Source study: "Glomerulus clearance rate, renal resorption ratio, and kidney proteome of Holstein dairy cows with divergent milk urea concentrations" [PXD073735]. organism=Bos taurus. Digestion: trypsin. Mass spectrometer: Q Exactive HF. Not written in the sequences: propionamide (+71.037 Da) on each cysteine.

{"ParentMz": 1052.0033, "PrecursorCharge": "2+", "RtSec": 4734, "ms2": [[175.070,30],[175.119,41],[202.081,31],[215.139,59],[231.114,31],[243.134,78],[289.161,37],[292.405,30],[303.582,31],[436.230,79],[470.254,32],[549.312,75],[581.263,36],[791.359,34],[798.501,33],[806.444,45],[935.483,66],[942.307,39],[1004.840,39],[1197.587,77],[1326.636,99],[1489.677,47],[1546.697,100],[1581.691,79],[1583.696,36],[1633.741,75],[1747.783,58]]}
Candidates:
- ELLNSGYEFDEGSIIFNR | 99%
Mods: none; Formula: C94H139N23O32; Calculated mass: 2101.9956 Da; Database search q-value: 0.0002; Measured neutral mass: 2101.992 Da; Order not shown by the fragments: E1-L2, F9-D10, G12-I14
Fragment annotation: 175.119 y1; 289.161 y2; 436.230 y3; 549.312 y4; 806.444 y7; 935.483 y8; 1197.587 y10; 1326.636 y11; 1489.677 y12; 1546.697 y13; 1633.741 y14; 1747.783 y15; 243.134 b2; 470.254 b4; 215.139 a2; 202.081 int. NS